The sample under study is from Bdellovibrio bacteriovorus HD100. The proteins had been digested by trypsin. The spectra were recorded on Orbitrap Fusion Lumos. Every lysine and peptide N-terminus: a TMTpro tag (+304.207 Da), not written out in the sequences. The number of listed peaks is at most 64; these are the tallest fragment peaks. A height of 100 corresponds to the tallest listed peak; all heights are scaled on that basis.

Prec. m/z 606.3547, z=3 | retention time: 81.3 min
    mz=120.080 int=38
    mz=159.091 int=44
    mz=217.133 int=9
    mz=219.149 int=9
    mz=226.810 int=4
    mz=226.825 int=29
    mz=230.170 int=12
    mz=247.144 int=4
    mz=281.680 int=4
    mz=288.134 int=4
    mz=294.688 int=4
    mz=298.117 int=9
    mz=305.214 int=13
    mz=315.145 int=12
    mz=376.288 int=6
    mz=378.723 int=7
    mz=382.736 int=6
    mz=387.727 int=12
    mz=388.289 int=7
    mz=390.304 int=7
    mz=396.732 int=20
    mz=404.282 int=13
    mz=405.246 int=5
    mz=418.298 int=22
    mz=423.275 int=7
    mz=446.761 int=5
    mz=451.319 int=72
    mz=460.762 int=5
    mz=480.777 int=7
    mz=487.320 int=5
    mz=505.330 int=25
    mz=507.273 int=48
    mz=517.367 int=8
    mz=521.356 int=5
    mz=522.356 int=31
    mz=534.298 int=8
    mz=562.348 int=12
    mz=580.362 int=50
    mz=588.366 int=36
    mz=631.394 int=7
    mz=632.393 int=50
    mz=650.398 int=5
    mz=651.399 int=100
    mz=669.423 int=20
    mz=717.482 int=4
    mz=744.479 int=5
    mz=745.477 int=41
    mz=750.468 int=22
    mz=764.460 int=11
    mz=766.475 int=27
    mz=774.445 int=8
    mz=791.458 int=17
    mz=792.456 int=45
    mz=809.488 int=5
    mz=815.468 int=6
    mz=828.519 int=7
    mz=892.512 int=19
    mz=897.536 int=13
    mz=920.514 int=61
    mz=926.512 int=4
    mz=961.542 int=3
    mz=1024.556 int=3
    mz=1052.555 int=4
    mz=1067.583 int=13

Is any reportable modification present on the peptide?
No modifications to list.

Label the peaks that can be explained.
120.08,F immonium
159.09,W immonium
219.15,internal FV-CO
247.14,internal FV
281.68,y2-H2O²⁺
288.13,internal TW
305.21,intact tag
315.15,internal WQ
390.30,a1
418.30,b1
451.32,y1
487.32,b2-H2O
505.33,b2
562.35,y2-H2O
580.36,y2
588.37,b3-H2O
651.40,y3
750.47,y4
764.46,a4
774.45,b4-H2O
792.46,b4
897.54,y5
920.51,b5
1067.58,b6

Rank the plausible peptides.
ISTWQFVAEK [0.99]

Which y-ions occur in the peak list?
y1, y2, y3, y4 and y5.

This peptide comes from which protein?
Sulfatase N-terminal domain-containing protein (Bd0476, Q6MQJ0), residues 474 to 483.

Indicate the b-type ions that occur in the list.
b1, b2, b4, b5 and b6.

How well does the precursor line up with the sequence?
That is an error of +2.3 ppm, since the calculated m/z is 606.3533.